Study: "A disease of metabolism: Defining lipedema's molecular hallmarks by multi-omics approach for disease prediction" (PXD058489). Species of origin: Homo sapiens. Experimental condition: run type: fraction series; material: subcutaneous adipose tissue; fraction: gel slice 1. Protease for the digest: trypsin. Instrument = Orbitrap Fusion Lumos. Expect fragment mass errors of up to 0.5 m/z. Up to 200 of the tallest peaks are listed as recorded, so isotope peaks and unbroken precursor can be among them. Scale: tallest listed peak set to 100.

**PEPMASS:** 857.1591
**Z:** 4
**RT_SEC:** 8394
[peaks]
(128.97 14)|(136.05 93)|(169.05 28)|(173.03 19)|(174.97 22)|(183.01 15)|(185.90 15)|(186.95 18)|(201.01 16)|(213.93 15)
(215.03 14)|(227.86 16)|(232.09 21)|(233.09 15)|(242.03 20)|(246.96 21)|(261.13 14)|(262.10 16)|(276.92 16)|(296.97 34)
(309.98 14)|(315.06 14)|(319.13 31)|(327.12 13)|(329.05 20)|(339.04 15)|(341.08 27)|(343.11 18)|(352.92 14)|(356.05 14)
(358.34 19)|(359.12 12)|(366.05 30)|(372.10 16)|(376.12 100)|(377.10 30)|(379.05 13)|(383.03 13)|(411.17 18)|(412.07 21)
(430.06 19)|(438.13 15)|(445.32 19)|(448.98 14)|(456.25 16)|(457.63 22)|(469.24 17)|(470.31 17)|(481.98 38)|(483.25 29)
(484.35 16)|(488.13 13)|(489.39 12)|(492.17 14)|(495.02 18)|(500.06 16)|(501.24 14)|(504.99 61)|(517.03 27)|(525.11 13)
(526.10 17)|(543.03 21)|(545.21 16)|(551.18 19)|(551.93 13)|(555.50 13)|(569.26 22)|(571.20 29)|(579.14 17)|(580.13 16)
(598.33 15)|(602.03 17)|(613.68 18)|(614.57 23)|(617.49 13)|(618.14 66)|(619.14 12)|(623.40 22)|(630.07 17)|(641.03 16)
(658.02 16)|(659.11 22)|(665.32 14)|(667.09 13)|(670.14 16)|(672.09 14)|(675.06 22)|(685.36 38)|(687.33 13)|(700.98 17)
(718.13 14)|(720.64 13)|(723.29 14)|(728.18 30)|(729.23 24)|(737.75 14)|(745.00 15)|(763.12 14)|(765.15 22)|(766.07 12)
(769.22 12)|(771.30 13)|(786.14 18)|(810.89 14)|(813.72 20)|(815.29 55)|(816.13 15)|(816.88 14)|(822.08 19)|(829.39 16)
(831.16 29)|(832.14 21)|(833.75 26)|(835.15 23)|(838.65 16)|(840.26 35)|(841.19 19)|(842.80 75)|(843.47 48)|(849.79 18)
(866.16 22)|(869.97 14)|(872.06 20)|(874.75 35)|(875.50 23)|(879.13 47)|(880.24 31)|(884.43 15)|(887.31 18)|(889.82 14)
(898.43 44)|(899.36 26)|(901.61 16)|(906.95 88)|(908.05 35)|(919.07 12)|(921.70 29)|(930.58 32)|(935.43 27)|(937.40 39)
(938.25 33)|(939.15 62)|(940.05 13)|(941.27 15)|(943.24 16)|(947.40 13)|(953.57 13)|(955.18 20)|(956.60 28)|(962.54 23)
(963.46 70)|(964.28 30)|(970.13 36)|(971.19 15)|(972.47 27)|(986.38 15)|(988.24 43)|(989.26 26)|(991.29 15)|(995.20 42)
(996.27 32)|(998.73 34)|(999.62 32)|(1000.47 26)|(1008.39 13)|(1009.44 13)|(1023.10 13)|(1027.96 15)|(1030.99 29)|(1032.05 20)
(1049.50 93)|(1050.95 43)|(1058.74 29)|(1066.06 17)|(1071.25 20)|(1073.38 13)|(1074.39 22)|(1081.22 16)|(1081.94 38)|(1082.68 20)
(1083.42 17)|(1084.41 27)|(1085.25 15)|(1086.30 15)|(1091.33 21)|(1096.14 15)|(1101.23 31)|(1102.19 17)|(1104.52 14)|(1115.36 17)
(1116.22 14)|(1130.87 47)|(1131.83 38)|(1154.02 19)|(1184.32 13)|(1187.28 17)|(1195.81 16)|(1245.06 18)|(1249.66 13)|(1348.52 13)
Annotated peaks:
y1 +R: 174.97
y2 +G: 232.09
y3 +S: 319.13
y4 +G: 376.12
y5 +E: 504.99
y6 +L: 618.14
y7 +M(ox): 765.15
y8 +N: 879.13
y10 +IV: 1091.33
y16²⁺: 874.75
y18²⁺ +LQ: 995.20
y19²⁺ +A: 1030.99
y20²⁺ +T: 1081.94
b2 +EG: 186.95
b3 +Q: 315.06
b5 +NA: 500.06
b7 +NM: 745.00
b9 +EN: 988.24
b10 +L: 1101.23
b3-H2O: 296.97
y17²⁺ or b17²⁺: 939.15
imm(Y): 136.05
y4+i: 377.10
y6+i: 619.14
y7+i: 766.07
y8+i: 880.24
b9+i: 989.26
b10+i: 1102.19
Best match: EGQNANMENLYTALQSIDRGEIVNM(ox)LEGSGR (99%)
Elemental formula: C140H229N43O53S2
Calculated monoisotopic mass: 3424.5987 Da
Precursor mass error: +2.5 ppm
Matched intensity: 21%
Protein match: Ankyrin-1 (ANK1, P16157)
Residues the ladder does not order: E1-G2, N4-A5, N6-M7, E8-N9, L14-Q15, S16-E21, I22-V23